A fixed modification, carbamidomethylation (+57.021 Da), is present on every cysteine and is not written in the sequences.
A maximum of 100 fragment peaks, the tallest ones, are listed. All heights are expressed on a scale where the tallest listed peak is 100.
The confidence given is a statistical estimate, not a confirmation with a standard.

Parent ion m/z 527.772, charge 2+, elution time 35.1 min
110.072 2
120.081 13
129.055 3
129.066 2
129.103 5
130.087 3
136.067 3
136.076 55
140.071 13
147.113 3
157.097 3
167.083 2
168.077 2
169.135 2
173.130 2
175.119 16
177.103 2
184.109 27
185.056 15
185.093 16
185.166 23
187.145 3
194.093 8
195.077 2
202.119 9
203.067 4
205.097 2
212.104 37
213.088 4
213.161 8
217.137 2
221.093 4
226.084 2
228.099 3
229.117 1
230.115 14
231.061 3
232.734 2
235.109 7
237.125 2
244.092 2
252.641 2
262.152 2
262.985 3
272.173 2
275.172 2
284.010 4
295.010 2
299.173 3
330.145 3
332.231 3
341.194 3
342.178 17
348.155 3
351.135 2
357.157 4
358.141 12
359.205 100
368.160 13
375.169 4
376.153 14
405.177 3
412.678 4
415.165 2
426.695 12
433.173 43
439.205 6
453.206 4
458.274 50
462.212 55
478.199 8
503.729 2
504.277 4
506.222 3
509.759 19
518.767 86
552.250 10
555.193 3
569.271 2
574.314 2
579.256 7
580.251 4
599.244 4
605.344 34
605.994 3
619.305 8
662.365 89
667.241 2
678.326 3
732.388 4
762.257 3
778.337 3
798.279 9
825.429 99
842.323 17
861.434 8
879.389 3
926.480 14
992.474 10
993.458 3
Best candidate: QTYGFVPSR, 99%
Mods: none | Formula: C48H71N13O14 | Intensity explained: 64% | Source protein: Heat shock 70 kDa protein 13 (HSPA13, P48723) | Location: 273-281 | Organism: Homo sapiens | Order taken from the database: none
Assignments:
m/z 120.081: immonium F
m/z 136.076: immonium Y
m/z 157.097: int(PS-CO)
m/z 167.083: int(PS-H2O)
m/z 175.119: y1
m/z 177.103: int(GF-CO)
m/z 185.093: int(PS)
m/z 202.119: a2
m/z 205.097: int(GF)
m/z 212.104: b2-H2O
m/z 213.088: b2-NH3
m/z 221.093: int(YG)
m/z 230.115: b2
m/z 262.152: y2
m/z 341.194: y3-H2O
m/z 342.178: y3-NH3
m/z 359.205: y3
m/z 368.160: int(YGF)
m/z 375.169: b3-H2O
m/z 376.153: b3-NH3
m/z 433.173: b4-NH3
m/z 458.274: y4
m/z 518.767: prec-H2O²⁺
m/z 579.256: b5-H2O
m/z 605.344: y5
m/z 662.365: y6
m/z 678.326: b6-H2O
m/z 825.429: y7
m/z 926.480: y8

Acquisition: Source organism: Homo sapiens. Peptide fragmentation: HCD.